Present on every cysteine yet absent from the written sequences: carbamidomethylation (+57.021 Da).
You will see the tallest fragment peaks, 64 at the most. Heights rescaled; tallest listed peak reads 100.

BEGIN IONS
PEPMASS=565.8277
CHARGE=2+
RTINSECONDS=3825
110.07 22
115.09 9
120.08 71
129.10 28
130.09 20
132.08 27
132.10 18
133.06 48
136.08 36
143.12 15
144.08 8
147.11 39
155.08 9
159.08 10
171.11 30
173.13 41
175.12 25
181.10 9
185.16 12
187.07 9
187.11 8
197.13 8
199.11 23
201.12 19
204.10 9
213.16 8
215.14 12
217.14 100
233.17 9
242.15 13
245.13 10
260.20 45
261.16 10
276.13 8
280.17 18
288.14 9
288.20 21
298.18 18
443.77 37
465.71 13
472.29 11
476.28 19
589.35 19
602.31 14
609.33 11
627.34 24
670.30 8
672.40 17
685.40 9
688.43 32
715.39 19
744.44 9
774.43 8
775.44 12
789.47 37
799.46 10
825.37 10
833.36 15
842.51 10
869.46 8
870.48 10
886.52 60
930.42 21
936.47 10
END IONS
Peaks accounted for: y1 +K (147.11), y2 +I (260.20), y4 +TD (476.28), y5 +I (589.35), y6 +V (688.43), y7 +T (789.47), y8 +P (886.52), y8²⁺ (443.77), b2 +ML (245.13), y1-H2O (129.10), y1-NH3 (130.09), a2 (217.14), internal-PTV-H2O (280.17), internal-PTV (298.18), internal-PTVITD (627.34)
Suggested sequence: MLPTVITDIK
Conf.: 0.99
Runners-up: none close
Modifications: none; Molecular formula: C51H91N11O15S; Monoisotopic mass: 1129.6417 Da; Precursor error: -0.7 ppm; Backbone bonds with an ion: 7 of 9; Source protein: 2-aminomuconic semialdehyde dehydrogenase (ALDH8A1, Q9H2A2); Residues: 373-382; Measured neutral mass: 1129.641 Da; Stretches of unproven order: M1-L2, T7-D8

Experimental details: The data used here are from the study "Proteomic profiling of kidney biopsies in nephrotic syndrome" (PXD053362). Material from Homo sapiens was analysed. Sample conditions: material: laser-microdissected kidney biopsy tissue (FFPE); clinical group: idiopathic nephrotic syndrome. The digestion used trypsin. Setup: Orbitrap Exploris 480, HCD.